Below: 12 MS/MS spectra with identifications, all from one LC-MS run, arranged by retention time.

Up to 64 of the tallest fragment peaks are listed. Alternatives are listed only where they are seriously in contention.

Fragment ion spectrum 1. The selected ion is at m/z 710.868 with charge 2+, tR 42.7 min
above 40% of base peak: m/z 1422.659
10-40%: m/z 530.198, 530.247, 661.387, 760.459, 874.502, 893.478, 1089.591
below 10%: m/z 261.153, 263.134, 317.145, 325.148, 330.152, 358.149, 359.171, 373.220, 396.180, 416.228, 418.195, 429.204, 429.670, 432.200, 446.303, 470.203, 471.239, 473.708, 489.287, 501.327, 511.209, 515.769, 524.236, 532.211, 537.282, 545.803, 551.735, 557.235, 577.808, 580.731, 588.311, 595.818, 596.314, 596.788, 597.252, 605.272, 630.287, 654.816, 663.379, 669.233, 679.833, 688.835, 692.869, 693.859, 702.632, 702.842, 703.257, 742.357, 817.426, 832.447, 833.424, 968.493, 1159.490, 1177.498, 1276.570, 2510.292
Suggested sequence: TETSQNVSQLSVK, probability 0.90
Modifications: none
What each peak is:
446.303	y4
595.818	y11^2
661.387	y6
760.459	y7
874.502	y8
1089.591	y10

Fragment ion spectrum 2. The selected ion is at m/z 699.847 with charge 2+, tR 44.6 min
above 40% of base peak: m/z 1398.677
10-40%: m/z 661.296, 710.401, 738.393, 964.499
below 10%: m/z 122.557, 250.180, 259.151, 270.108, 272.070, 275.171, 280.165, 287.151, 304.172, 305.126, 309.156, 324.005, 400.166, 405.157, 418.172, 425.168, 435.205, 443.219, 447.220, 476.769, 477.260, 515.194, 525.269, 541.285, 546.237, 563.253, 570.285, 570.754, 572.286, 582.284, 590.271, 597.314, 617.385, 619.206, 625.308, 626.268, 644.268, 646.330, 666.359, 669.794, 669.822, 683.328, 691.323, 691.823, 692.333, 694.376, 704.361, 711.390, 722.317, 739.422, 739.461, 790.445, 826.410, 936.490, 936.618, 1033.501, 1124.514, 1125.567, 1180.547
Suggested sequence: FRGYTIPEC[Carbamidomethyl]QK, probability 0.99
Modifications: carbamidomethylation on C9
What each peak is:
275.171	y2
287.151	b2-NH3
304.172	b2
418.172	y3-NH3
435.205	y3
515.194	PEC[Carbamidomethyl]Q internal
546.237	y4-H2O
597.314	a5
625.308	b5
644.268	y5-NH3
661.296	y5
691.323	precursor-NH3^2
691.823	precursor-NH3^2 13C
710.401	a6
738.393	b6
936.490	a8
964.499	b8
1124.514	b9
1398.677	precursor

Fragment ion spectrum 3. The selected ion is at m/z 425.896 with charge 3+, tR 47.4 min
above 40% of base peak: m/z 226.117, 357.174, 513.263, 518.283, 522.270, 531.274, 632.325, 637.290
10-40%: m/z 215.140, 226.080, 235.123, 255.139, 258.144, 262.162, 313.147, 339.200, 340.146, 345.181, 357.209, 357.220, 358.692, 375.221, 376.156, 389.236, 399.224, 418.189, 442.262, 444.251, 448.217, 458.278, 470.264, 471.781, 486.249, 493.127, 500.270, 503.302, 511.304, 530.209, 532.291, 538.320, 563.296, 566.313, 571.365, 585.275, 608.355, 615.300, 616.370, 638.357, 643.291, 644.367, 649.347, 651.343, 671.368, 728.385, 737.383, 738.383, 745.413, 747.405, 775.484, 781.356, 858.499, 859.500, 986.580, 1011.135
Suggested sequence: SSDKLINEIEK, probability 0.99
Modifications: none
What each peak is:
258.144	y2-H2O
389.236	y3
418.189	b4
470.264	LINE internal
500.270	y4-H2O
513.263	b5-H2O
518.283	y4
531.274	b5
615.300	y5-NH3
616.370	a6
632.325	y5
644.367	b6
728.385	y6-NH3
745.413	y6
858.499	y7
986.580	y8

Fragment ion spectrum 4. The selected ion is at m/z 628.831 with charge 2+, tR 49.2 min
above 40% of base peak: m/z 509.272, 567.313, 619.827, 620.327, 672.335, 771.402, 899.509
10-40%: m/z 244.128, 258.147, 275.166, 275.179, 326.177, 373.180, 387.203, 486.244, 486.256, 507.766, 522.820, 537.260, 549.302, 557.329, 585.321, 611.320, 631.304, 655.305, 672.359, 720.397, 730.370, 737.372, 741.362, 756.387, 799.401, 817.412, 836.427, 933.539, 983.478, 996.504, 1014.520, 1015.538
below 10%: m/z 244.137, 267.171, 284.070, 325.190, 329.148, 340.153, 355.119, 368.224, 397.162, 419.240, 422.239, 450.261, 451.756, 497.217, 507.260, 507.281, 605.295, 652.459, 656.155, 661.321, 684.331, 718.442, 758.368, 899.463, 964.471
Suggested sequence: ELDKVYSFQK, probability 0.99
Modifications: none
What each peak is:
244.128	DK internal
258.147	y2-NH3
340.153	b3-H2O
422.239	y3
486.256	b4
507.766	y8^2
509.272	y4
557.329	a5
567.313	b5-H2O
585.321	b5
619.827	precursor-H2O^2
620.327	precursor-H2O^2 13C
655.305	y5-NH3
672.335	y5
730.370	b6-H2O
771.402	y6
817.412	b7-H2O
964.471	b8-H2O
1014.520	y8

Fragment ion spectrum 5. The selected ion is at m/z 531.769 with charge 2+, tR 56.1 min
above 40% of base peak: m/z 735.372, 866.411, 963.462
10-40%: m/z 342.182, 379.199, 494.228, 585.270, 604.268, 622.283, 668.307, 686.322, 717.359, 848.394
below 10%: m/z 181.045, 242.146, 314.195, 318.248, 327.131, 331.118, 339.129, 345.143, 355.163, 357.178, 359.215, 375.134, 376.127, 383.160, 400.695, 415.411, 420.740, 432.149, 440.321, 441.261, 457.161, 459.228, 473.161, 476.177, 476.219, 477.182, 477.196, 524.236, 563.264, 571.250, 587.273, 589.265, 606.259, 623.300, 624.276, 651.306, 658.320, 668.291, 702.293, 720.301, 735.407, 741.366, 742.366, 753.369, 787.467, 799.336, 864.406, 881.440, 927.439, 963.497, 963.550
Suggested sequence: VPMLQDTMK, probability 0.99
Modifications: none
What each peak is:
327.131	QDT-H2O internal
342.182	PML internal
345.143	QDT internal
357.178	LQD internal
379.199	y3
476.219	y4-H2O
477.196	y4-NH3
494.228	y4
585.270	PMLQD internal
622.283	y5
686.322	PMLQDT internal
717.359	y6-H2O
735.372	y6
848.394	y7-H2O
866.411	y7
963.462	y8

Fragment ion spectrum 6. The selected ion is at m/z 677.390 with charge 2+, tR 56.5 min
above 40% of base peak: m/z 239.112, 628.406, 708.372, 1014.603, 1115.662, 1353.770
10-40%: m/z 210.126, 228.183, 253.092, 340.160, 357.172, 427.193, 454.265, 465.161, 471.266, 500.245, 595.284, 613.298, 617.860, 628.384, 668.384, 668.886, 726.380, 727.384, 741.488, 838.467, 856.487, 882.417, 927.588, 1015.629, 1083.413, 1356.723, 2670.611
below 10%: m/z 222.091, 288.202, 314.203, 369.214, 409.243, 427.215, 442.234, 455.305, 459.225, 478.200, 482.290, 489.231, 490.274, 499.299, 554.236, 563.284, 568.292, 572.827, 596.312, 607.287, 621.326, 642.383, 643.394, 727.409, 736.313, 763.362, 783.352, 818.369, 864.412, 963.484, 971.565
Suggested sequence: THTSSVLPGTILK, probability 0.90
Modifications: none
What each peak is:
239.112	b2
340.160	b3
369.214	LPGT internal
427.193	b4
499.299	y10-NH3^2
595.284	b6-H2O
613.298	b6
617.860	y12-H2O^2
628.406	y6
668.384	precursor-H2O^2
668.886	precursor-NH3^2
708.372	b7-H2O
726.380	b7
741.488	y7
927.588	y9
963.484	b10-H2O
1014.603	y10
1115.662	y11
1353.770	precursor

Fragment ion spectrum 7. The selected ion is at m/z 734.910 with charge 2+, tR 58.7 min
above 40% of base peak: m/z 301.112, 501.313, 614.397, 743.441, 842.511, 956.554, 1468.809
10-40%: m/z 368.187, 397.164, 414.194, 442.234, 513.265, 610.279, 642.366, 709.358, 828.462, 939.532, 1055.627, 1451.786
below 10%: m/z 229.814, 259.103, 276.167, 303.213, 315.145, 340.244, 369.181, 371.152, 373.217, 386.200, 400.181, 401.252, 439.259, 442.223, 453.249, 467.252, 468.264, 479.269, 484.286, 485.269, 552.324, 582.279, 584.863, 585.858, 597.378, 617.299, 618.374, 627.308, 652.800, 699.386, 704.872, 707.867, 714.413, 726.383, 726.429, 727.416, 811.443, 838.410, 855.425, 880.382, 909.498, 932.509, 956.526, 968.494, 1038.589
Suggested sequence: ANDLVNVELPTRK, probability 0.99
Modifications: none
What each peak is:
301.112	b3
303.213	y2
386.200	a4
414.194	b4
484.286	y4-NH3
485.269	a5
501.313	y4
513.265	b5
584.863	y10^2
597.378	y5-NH3
610.279	b6-NH3
614.397	y5
627.308	b6
642.366	y11^2
699.386	y12^2
709.358	b7-NH3
726.383	b7
743.441	y6
838.410	b8-NH3
842.511	y7
855.425	b8
939.532	y8-NH3
956.554	y8
968.494	b9
1038.589	y9-NH3
1055.627	y9
1468.809	precursor

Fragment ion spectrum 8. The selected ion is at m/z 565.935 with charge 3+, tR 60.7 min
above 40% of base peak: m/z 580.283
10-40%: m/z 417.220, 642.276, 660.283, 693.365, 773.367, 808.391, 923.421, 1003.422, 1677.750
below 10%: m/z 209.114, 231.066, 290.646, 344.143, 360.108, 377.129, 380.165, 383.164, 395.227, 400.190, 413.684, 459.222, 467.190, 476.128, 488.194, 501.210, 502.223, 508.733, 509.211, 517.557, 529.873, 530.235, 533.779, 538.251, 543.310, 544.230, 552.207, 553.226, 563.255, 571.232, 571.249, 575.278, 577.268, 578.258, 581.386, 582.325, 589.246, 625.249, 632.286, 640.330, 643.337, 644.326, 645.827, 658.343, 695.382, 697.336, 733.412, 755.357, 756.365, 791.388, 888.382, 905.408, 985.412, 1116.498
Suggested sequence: DDEKTALDDLYNQR, probability 0.99
Modifications: none
What each peak is:
209.114	y3^2
290.646	y4^2
344.143	LDD internal
360.108	b3
400.190	y3-NH3
417.220	y3
488.194	b4
563.255	y4-NH3
571.232	b5-H2O
580.283	y4
589.246	b5
632.286	a6
642.276	b6-H2O
660.283	b6
693.365	y5
755.357	b7-H2O
773.367	b7
808.391	y6
905.408	y7-H2O
923.421	y7
985.412	b9-H2O
1003.422	b9
1116.498	b10

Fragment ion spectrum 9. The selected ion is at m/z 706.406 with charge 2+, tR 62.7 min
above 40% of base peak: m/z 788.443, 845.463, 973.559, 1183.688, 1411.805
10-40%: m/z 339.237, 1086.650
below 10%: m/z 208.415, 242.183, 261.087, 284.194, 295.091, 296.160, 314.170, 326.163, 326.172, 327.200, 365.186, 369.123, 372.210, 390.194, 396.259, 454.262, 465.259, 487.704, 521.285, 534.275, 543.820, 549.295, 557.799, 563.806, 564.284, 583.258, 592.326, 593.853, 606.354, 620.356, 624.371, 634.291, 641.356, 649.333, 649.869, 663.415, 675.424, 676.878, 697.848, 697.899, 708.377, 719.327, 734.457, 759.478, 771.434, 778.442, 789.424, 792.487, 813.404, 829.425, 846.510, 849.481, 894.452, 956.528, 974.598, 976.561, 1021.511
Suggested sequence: IDPLKGPAVAFQR, probability 0.99
Modifications: none
What each peak is:
326.172	b3
339.237	PLK internal
396.259	PLKG internal
521.285	y4
543.820	y10^2
606.354	b6-H2O
620.356	y5
624.371	b6
641.356	y12-NH3^2
649.869	y12^2
697.899	precursor-NH3^2
788.443	y7
845.463	y8
956.528	y9-NH3
973.559	y9
1086.650	y10
1183.688	y11
1411.805	precursor

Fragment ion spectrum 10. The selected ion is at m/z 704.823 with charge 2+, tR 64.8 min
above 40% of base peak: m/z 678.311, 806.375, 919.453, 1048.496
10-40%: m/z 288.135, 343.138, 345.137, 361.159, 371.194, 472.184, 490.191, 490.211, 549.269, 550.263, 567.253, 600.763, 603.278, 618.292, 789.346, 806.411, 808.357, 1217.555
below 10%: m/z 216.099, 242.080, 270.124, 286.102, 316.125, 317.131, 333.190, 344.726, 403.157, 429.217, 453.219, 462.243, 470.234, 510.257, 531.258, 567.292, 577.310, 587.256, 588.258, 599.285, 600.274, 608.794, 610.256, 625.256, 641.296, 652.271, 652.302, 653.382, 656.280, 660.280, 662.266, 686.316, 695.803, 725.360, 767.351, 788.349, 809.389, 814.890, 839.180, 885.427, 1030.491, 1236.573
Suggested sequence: SSWEIQESEWK, probability 0.99
Modifications: none
What each peak is:
333.190	y2
343.138	b3-H2O
371.194	EIQ internal
429.217	WEI internal
462.243	y3
472.184	b4-H2O
490.191	b4
531.258	y4-H2O
549.269	y4
603.278	b5
608.794	y9-H2O^2
652.302	y10-H2O^2
678.311	y5
788.349	y6-H2O
789.346	y6-NH3
806.375	y6
919.453	y7
1030.491	y8-H2O
1048.496	y8
1217.555	y9-NH3

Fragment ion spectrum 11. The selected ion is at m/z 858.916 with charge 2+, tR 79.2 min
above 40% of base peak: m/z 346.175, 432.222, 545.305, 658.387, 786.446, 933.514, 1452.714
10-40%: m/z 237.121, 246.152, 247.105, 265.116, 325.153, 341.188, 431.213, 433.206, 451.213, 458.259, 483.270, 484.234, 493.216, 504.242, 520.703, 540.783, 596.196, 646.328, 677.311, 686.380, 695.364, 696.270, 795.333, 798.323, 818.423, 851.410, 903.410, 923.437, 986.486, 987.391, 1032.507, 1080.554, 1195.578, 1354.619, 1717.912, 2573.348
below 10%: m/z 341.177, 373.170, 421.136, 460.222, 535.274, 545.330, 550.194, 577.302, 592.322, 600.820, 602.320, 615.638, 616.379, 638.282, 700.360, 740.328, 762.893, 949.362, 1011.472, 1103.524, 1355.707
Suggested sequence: YTVSADM[Oxidation]FQLLGEAR, probability 0.99
Modifications: oxidation on M7
What each peak is:
237.121	a2
246.152	y2
247.105	b2-H2O
265.116	b2
346.175	b3-H2O
373.170	VSAD internal
421.136	SADM[Oxidation] internal
432.222	y4
433.206	b4-H2O
451.213	b4
458.259	y8-H2O^2
504.242	b5-H2O
540.783	y9^2
545.305	y5
658.387	y6
786.446	y7
933.514	y8
1080.554	y9
1195.578	y10
1452.714	y13

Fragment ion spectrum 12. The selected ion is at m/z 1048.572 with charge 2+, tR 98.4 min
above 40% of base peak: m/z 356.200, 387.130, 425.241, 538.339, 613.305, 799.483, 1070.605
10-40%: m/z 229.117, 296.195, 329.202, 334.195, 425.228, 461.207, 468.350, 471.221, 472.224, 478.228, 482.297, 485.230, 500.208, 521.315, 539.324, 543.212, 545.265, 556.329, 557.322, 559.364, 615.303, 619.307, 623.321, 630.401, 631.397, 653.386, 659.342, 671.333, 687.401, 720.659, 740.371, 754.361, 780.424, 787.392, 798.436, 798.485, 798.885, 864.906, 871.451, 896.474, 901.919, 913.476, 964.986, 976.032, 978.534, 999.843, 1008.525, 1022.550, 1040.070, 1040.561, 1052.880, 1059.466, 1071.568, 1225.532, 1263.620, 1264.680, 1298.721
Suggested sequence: ELISINQDIGTNPAALIWK, probability 0.90
Modifications: none
What each peak is:
425.241	b4-H2O
471.221	INQD internal
556.329	b5
559.364	y4
630.401	y5
780.424	b7-H2O
798.436	b7
798.485	y7
913.476	b8
1008.525	b9-H2O
1040.070	precursor-NH3^2
1070.605	y10
1298.721	y12

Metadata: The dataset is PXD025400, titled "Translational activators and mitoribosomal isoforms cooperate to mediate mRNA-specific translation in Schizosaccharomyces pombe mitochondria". Sample species: Schizosaccharomyces pombe 927. The sample: material: mitochondria; extract: anti-cMyc immunoprecipitate. Cleavage enzyme: trypsin. Acquired on timsTOF Pro.